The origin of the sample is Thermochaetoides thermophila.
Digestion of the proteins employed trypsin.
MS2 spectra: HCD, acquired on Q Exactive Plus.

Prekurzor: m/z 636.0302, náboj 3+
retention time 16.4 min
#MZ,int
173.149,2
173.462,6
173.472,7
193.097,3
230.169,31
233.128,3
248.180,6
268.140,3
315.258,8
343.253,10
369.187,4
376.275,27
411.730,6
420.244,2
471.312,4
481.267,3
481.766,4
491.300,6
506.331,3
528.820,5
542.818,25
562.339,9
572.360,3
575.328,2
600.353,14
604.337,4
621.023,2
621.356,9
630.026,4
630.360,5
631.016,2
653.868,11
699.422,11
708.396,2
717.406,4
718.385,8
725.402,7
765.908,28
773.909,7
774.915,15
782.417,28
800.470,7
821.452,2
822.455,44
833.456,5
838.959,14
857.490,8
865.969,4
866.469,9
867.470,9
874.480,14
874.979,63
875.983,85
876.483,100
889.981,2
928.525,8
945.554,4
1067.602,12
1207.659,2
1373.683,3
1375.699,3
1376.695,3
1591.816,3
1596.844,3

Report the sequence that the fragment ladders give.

The precursor at m/z 636.0302 with charge 3+ has a neutral mass of 1905.069 Da.

y ions in order from the C-terminus, measured from water plus a proton (19.018):
y1 376.275: +357.257 = K(+229.16)
y2 491.300: +115.025 = D
y3 562.339: +71.039 = A
y4 725.402: +163.063 = Y
y5 822.455: +97.053 = P
y(n) 1207.659: +385.204 = a stretch that the mass alone does not identify
MH+ - last y ion: 698.42 = a stretch that the mass alone does not identify

b series, N-terminal residue first, counted from a proton (1.007):
b1 343.253: +342.246 = L/I with the terminal +229.16
b2 471.312: +128.059 = Q
b3 600.353: +129.041 = E
b4 699.422: +99.069 = V
b5 800.470: +101.048 = T
b6 857.490: +57.020 = G
b7 928.525: +71.035 = A

Given the precursor mass, the b ion at 928.525 and the y ion at 822.455 break bonds that are 156.10 apart: R

With a calculated mass of 1905.073 Da, [+229.1629]-IQEVTGARPYADK[+229.1629] is the matched peptide. Note that the steps do not separate L from I.

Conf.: very high
Ions assigned:
376.275,y1+
491.300,y2+
562.339,y3+
725.402,y4+
822.455,y5+
411.730,y5++
1207.659,y9+
604.337,y9++
653.868,y10++
718.385,y11++
782.417,y12++
343.253,b1+
471.312,b2+
600.353,b3+
699.422,b4+
800.470,b5+
857.490,b6+
928.525,b7+
542.818,b8++
708.396,b11++
765.908,b12++
481.267,y6-NH3++
773.909,y12-NH3++
1067.602,b8-NH3+
315.258,a1+
572.360,a3+
630.026,p-H2O+++
630.360,p-NH3+++
230.169,cleaved tag
481.766,y6-NH3++ M+1